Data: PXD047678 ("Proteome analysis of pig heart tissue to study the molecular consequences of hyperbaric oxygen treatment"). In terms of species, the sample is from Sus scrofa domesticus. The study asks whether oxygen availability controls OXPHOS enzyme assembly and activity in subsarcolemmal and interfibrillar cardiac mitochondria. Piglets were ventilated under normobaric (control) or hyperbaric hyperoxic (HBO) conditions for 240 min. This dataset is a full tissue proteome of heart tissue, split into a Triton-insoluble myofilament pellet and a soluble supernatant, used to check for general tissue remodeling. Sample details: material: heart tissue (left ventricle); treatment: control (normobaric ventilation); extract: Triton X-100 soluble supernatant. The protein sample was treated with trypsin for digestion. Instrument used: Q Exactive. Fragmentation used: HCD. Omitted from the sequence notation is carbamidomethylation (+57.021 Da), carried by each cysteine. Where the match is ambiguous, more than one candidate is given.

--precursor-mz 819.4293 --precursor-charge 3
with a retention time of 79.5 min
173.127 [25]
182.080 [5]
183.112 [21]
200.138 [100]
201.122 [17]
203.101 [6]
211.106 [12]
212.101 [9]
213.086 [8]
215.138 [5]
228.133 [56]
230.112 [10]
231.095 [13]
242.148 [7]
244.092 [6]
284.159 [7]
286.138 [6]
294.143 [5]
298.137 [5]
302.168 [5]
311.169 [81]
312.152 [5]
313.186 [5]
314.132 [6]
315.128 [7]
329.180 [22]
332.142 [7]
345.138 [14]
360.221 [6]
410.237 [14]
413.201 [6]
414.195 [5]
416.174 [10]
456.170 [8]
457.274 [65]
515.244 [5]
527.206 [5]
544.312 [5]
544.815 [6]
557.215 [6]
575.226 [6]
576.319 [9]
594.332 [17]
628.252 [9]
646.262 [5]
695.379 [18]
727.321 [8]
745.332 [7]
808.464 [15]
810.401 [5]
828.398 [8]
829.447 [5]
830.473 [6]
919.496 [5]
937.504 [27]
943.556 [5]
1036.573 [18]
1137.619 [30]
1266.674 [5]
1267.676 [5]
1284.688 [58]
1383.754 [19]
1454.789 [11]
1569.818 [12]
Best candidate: NLTVTETQDAVFTVELTHPNVK
Certainty: confident, 99%
Close rivals: none found
Modified residues: none; Elemental formula: C108H174N28O37; Theoretical neutral mass: 2455.2595 Da; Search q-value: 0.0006; Order not shown by the fragments: N1-L2, V4-Q8, N20-K22
Fragment ions:
m/z 360.221: y(3)
m/z 457.274: y(4)
m/z 594.332: y(5)
m/z 695.379: y(6)
m/z 808.464: y(7)
m/z 937.504: y(8)
m/z 1036.573: y(9)
m/z 1137.619: y(10)
m/z 1284.688: y(11)
m/z 1383.754: y(12)
m/z 1454.789: y(13)
m/z 1569.818: y(14)
m/z 228.133: b(2)
m/z 329.180: b(3)
m/z 919.496: y(8)-H2O
m/z 1266.674: y(11)-H2O
m/z 211.106: b(2)-NH3
m/z 311.169: b(3)-H2O
m/z 312.152: b(3)-NH3
m/z 410.237: b(4)-H2O
m/z 200.138: a(2)
m/z 173.127: int TV-CO
m/z 183.112: int TV-H2O
m/z 201.122: int TV
m/z 203.101: int TE-CO
m/z 212.101: int PN
m/z 213.086: int TE-H2O
m/z 215.138: int LT
m/z 230.112: int TQ
m/z 231.095: int TE
m/z 244.092: int QD
m/z 284.159: int TVT-H2O
m/z 286.138: int DAV
m/z 302.168: int TVT
m/z 314.132: int TET-H2O
m/z 315.128: int QDA
m/z 332.142: int TET
m/z 345.138: int TQD
m/z 414.195: int QDAV
m/z 416.174: int TQDA
m/z 1267.676: y(11)-H2O M+1